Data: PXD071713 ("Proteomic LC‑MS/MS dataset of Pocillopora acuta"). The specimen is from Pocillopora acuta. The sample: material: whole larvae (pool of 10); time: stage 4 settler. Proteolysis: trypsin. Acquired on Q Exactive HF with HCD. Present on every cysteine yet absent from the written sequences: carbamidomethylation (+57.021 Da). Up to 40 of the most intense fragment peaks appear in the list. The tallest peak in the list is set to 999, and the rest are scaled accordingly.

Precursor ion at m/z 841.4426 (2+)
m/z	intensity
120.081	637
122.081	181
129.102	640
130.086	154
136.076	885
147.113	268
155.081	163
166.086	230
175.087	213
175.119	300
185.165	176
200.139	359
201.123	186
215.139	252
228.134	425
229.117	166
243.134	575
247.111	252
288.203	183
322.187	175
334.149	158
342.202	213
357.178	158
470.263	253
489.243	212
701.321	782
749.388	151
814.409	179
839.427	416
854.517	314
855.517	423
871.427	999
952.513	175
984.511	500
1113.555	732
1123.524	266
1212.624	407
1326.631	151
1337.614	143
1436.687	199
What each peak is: 175.119 y1, 200.139 internal VQ-CO, 201.123 internal EV-CO, 215.139 a2, 228.134 internal VQ, 229.117 internal EV, 243.134 b2, 342.202 b3, 357.178 internal EVQ, 470.263 b4, 489.243 y4, 701.321 y6, 814.409 y7, 871.427 y8, 984.511 y9, 1113.555 y10, 1212.624 y11
Likeliest peptide: LEVQVEIGLPDEQGR 99%
Calculated monoisotopic mass: 1680.8683 Da | Share of listed intensity explained: 51% | Bond coverage: 10 of 14 | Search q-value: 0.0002 | Neutral mass: 1680.871 Da